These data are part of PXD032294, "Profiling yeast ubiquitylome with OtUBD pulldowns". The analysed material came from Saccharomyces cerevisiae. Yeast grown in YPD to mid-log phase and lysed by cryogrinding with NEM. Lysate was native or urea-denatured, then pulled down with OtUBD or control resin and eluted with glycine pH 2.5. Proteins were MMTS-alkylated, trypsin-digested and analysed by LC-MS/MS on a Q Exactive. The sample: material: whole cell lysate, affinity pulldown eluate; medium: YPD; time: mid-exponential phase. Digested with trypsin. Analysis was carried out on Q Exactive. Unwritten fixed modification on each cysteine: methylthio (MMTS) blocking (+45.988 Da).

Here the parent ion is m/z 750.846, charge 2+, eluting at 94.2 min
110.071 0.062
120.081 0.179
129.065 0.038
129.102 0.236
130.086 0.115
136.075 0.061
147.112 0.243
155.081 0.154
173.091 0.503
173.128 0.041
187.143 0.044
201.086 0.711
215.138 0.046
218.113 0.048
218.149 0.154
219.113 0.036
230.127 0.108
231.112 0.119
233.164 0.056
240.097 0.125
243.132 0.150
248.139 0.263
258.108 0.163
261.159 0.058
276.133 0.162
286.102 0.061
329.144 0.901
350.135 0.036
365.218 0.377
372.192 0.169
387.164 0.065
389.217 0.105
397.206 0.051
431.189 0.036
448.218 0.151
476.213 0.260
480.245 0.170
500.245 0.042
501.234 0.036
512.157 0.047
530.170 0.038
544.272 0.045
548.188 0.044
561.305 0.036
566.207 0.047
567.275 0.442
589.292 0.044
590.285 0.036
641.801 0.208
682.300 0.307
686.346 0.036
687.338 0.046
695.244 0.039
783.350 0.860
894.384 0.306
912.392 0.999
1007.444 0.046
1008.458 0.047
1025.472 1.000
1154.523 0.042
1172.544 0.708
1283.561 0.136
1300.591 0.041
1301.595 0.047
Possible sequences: {"AEQFLETDSDFAK": "secure"}
PTMs: none
Chemical formula: C66H97N15O25
Theoretical neutral mass: 1499.6780 Da
Share of listed intensity explained: 86%
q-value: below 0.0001
Protein match: Signal recognition particle subunit SRP68 (SRP68, P38687)
Taxon: Saccharomyces cerevisiae
Neutral mass: 1499.677 Da
Ions assigned: 120.081 [Imm-F], 129.102 [y1-H2O], 130.086 [y1-NH3], 147.112 [y1], 173.091 [a2], 201.086 [b2], 215.138 [internal LE-CO], 218.149 [y2], 219.113 [internal FA], 233.164 [internal FL-CO], 240.097 [internal EQ-H2O], 243.132 [internal LE], 248.139 [internal QF-CO], 258.108 [internal EQ], 261.159 [internal FL], 276.133 [internal QF], 329.144 [b3], 350.135 [internal SDF], 365.218 [y3], 389.217 [internal QFL], 448.218 [a4], 476.213 [b4], 480.245 [y4], 561.305 [a5], 567.275 [y5], 589.292 [b5], 641.801 [y11-H2O++], 682.300 [y6], 783.350 [y7], 894.384 [y8-H2O], 912.392 [y8], 1008.458 [y9-NH3], 1025.472 [y9], 1154.523 [y10-H2O], 1172.544 [y10], 1300.591 [y11], 1301.595 [y11 isotope]